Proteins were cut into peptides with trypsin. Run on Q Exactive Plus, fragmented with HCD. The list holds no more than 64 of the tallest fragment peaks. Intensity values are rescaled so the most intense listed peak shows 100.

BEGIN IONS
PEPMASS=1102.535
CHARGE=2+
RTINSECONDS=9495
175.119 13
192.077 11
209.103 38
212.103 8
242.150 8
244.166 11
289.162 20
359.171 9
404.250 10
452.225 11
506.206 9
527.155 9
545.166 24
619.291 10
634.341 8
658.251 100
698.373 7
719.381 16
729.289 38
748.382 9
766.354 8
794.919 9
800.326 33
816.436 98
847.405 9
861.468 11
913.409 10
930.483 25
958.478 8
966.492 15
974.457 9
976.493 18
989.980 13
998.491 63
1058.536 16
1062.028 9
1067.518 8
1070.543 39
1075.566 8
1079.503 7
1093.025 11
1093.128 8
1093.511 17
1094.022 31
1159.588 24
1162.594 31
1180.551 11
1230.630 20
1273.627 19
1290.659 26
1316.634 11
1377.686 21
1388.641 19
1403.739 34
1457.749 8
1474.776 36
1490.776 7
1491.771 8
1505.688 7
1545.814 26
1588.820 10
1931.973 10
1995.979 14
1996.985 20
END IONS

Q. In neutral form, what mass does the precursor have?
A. The expression (m/z − 1.00728) × 2 evaluates to 2203.055 Da.

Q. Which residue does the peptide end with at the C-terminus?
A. Arginine (R)

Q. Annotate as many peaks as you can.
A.
| m/z | ion |
|---|---|
| 175.119 | y1 |
| 289.162 | y3 |
| 452.225 | y4 |
| 719.381 | y7 |
| 816.436 | y8 |
| 930.483 | y9 |
| 1058.536 | y10 |
| 1159.588 | y11 |
| 1230.630 | y12 |
| 1377.686 | y13 |
| 1490.776 | y14 |
| 1995.979 | y18 |
| 998.491 | y18^2 |
| 209.103 | b2 |
| 974.457 | b8 |
| 1388.641 | b12 |
| 1931.973 | y18-CH4SO |
| 966.492 | y18-CH4SO^2 |
| 989.980 | y18-NH3^2 |
| 1070.543 | prec-CH4SO^2 |
| 1094.022 | prec-NH3^2 |
| 359.171 | int. PNF |
| 506.206 | int. PNFM(+15.99) |
| 619.291 | int. PNFM(+15.99)L |
| 766.354 | int. PNFM(+15.99)LF |
| 1491.771 | y14+i |
| 1996.985 | y18+i |

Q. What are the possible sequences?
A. AHPNFM(+15.99)LFATQNPPGLYGGR (99%)
Looks chimeric with: C(+125.05)DSNLAALQSVDLNTEKEK [z=2] - y3 404.250, b4 545.166, y5 634.341, b5 658.251, b6 729.289, y6 748.382, b7 800.326, y7 861.468, b8 913.409, y8 976.493, y9 1075.566, y10 1162.594, y11 1290.659, y12 1403.739, y13 1474.776, y14 1545.814